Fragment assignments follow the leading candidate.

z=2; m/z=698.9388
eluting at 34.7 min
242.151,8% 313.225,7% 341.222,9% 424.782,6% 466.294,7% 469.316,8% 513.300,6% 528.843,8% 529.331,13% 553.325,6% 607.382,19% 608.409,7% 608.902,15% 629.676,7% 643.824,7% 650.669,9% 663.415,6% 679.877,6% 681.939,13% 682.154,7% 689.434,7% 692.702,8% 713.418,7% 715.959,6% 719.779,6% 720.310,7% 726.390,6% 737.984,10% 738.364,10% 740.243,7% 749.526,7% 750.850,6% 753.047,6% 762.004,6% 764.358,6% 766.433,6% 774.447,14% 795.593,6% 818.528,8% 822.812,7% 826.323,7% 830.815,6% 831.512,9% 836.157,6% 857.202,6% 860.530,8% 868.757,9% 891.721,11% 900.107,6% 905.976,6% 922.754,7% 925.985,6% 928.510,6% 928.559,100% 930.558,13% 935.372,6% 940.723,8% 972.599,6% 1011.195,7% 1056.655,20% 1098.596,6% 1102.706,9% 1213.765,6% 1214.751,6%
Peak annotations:
y7 831.512
y8 928.559
y9 1056.655
b3 242.151
b4 341.222
b5 469.316
b7 663.415
b11 1102.706
b12 2+ 608.409
b10-NH3 972.599
a4 313.225
Ranking:
1. AIGVKPPRGILLY - 99%
Theoretical neutral mass: 1395.8602 Da; Mass error: +2.0 ppm; Backbone bonds with an ion: 7 of 12; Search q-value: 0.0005; Source protein: Transitional endoplasmic reticulum ATPase (Vcp, Q01853); Protein's organism: Mus musculus; Neutral mass: 1395.863 Da; Stretches of unproven order: A1-G3, R8-L11

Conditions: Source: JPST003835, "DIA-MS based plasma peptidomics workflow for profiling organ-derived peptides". The sample originates from Mus musculus. Sample details: material: liver; extract: endogenous peptide extract. No digest: the peptides were measured without adding a protease. The instrument used was timsTOF HT.